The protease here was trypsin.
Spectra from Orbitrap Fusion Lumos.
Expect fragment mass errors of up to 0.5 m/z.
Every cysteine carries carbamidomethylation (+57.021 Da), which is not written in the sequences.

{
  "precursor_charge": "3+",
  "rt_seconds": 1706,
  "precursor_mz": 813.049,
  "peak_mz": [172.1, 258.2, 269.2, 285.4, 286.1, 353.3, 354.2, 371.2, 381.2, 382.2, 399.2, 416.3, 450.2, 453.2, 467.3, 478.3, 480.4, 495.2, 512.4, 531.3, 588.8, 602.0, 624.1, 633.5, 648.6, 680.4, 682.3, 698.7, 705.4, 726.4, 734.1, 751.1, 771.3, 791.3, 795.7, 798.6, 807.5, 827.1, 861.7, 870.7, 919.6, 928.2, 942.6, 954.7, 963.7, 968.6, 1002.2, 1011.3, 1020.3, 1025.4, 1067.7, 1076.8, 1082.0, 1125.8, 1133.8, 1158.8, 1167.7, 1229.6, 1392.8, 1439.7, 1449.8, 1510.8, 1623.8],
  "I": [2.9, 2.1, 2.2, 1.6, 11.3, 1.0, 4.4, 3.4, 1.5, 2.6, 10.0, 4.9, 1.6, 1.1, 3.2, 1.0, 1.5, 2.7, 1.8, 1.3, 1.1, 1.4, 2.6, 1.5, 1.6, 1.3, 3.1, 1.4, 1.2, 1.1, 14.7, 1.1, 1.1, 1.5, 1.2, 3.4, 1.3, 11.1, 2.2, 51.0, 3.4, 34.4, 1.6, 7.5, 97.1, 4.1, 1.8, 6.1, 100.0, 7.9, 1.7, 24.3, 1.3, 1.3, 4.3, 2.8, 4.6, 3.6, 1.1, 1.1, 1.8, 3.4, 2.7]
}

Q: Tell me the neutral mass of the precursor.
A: The neutral mass is 2436.125 Da, from (m/z − 1.00728) × 3.

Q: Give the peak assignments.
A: {"416.3": "y4+", "624.1": "y12++", "734.1": "y14++", "798.6": "y15++", "827.1": "y16++", "870.7": "y17++", "928.2": "y18++", "963.7": "y19++", "1020.3": "y20++", "1076.8": "y21++", "1133.8": "y22++", "172.1": "b2+", "286.1": "b3+", "399.2": "b4+", "1229.6": "y12-NH3+", "269.2": "b3-NH3+", "382.2": "b4-NH3+", "495.2": "b5-NH3+", "258.2": "a3+", "371.2": "a4+"}

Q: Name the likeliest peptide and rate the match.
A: NGNIIADSGEGYASESNARDAIGR - confident, 99%

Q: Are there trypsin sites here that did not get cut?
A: The count is 1, after R19.